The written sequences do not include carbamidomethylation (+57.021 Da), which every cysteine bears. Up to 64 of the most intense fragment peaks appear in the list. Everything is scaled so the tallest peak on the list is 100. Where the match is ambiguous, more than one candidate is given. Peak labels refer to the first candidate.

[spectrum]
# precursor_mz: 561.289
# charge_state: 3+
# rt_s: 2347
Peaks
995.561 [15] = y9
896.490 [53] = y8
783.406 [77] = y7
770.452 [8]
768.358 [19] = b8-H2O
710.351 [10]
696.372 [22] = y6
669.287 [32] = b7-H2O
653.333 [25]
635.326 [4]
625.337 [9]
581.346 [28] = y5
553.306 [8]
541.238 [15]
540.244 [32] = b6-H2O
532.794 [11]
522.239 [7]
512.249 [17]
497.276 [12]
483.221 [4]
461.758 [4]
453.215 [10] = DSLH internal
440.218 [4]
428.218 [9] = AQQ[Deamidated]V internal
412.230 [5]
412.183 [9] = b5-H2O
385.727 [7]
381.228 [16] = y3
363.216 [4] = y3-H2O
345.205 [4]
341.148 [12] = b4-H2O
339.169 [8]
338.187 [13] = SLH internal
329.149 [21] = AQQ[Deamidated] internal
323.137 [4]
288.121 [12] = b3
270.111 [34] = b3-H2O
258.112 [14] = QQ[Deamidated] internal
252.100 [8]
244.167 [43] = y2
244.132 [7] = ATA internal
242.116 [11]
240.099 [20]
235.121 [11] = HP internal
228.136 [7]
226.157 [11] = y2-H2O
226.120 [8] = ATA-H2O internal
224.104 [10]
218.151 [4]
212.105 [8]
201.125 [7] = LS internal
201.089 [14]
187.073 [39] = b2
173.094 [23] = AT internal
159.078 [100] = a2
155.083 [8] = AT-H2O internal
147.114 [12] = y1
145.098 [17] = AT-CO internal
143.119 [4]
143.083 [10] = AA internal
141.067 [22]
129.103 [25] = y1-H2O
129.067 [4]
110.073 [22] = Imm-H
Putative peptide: DATAAQQ[Deamidated]VLSDSLHPK
Estimated confidence: tentative, 55%
Other contenders: DATAAQ[Deamidated]QVLSDSLHPK [tentative, 40%]
Too few site-determining ions to place the modification firmly.
Protein: ELMO domain-containing protein 1 (ELMOD1, Q8N336); Organism: Homo sapiens

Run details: The sample was sourced from Homo sapiens. Enzyme used for proteolysis: trypsin. Fragmentation used: HCD.